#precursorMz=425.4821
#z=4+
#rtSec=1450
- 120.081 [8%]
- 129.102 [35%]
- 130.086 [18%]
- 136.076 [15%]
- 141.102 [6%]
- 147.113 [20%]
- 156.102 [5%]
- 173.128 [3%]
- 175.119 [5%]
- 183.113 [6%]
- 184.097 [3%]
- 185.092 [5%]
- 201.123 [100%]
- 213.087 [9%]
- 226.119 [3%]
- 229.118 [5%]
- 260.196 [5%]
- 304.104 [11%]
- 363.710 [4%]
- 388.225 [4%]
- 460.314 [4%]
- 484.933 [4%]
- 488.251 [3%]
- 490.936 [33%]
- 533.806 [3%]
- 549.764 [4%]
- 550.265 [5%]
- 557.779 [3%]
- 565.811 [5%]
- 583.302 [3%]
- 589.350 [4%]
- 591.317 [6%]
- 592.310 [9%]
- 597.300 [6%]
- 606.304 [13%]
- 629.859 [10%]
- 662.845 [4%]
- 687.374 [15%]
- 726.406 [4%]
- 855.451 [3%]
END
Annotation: 147.113 (y(1) +K); 260.196 (y(2) +I); 460.314 (y(4) +SL); 589.350 (y(5) +E); 726.406 (y(6) +H); 363.710 (y(6)++); 855.451 (y(7) +E); 565.811 (y(9)++ +FK); 629.859 (y(10)++ +K); 687.374 (y(11)++ +D); 490.936 (y(12)+++ +P); 229.118 (b(2) +DL); 129.102 (y(1)-H2O); 130.086 (y(1)-NH3); 201.123 (a(2)); 185.092 (int. PD-CO); 213.087 (int. PD); 488.251 (int. PDKF); 120.081 (imm. F)
Matches:
1. DLPDKFKEHESLIK 99%
Modified residues: none | Formula: C77H123N19O24 | Explained intensity: 70% | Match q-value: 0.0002 | Observed mass: 1697.899 Da | Order not fixed by the main ion series: D1-L2, F6-K7, S11-L12

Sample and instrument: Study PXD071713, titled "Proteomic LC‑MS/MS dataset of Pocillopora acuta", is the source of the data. Sample source (organism): Pocillopora acuta. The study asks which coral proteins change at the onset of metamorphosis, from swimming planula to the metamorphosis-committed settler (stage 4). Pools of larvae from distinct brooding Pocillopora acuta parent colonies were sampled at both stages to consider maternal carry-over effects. Experimental condition: material: whole larvae (pool of 10); time: stage 4 settler. Proteolysis: trypsin. The fragmentation method was HCD, and the measurements were made on Q Exactive HF.